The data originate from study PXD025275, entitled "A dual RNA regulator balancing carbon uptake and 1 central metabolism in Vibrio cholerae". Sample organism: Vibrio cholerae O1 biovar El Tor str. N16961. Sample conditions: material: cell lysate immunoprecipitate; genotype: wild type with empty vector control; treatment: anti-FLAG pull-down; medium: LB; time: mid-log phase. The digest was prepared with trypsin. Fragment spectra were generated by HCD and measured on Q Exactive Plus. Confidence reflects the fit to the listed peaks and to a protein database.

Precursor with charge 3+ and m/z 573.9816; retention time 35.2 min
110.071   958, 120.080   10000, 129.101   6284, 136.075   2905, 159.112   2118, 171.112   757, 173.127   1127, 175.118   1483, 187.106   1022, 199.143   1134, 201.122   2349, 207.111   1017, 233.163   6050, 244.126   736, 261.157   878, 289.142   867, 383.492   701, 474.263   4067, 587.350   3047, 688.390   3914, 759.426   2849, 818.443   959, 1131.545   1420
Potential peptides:
#1 IFSLKDEQATIELGR: 0.99
Mods: none; Elemental formula: C76H126N20O25; Monoisotopic mass: 1718.9203 Da; Bonds covered: 7 of 14; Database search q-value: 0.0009; From protein: tRNA threonylcarbamoyladenosine biosynthesis protein TsaE (VC_0343, Q9KV15); Taxon: Vibrio cholerae; Precursor neutral mass: 1718.923 Da; Residues whose order the peaks leave open: I1-F2, S3-K5, D6-Q8, E12-G14
Peak assignments: 120.080 imm F | 171.112 internal-LG | 173.127 internal-SL-CO | 175.118 y1 | 201.122 internal-SL | 233.163 a2 | 244.126 internal-KD | 261.157 b2 | 474.263 y4 | 587.350 y5 | 688.390 y6 | 759.426 y7 | 1131.545 y10